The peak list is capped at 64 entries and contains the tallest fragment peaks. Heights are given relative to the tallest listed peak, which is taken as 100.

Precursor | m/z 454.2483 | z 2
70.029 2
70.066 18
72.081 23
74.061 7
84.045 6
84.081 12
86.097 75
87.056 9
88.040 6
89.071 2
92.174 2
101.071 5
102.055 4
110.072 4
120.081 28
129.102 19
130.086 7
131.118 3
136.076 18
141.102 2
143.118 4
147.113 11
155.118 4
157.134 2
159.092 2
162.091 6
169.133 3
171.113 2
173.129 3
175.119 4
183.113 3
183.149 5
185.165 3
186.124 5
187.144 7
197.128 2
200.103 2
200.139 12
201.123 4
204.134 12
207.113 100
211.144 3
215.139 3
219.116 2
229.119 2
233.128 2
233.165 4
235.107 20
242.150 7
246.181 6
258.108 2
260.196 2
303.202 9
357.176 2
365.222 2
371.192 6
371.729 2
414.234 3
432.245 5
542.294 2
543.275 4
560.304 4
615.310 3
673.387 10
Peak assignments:
147.113 → y1
204.134 → y2
303.202 → y3
432.245 → y4
560.304 → y5
673.387 → y6
235.107 → b2
129.102 → y1-H2O
130.086 → y1-NH3
186.124 → y2-H2O
414.234 → y4-H2O
542.294 → y5-H2O
543.275 → y5-NH3
207.113 → a2
201.123 → EV-CO internal
229.119 → EV internal
242.150 → LQ internal
258.108 → QE internal
357.176 → QEV internal
371.192 → LQE internal
72.081 → immonium V
84.045 → immonium E-H2O
84.081 → immonium K-NH3
86.097 → immonium L/I
101.071 → immonium Q
102.055 → immonium E
120.081 → immonium F
Assignment: SFLQEVGK
Certainty: very high
Calculated monoisotopic mass: 906.4811 Da | Share of listed intensity explained: 71% | Bonds covered: 6 of 7 | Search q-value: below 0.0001 | Protein match: Peptide chain release factor 3 (prfC, B6ENF7) | Location: 2-9 | Precursor neutral mass: 906.482 Da | Residues whose order the peaks leave open: S1-F2

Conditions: Organism: Aliivibrio salmonicida LFI1238. Conditions of this sample: strain: LFI1238; medium: minimal medium with 1% beta-chitin as sole carbon source; time: mid-exponential phase. Proteins were subjected to digestion with trypsin. MS2 spectra: HCD, acquired on Q Exactive.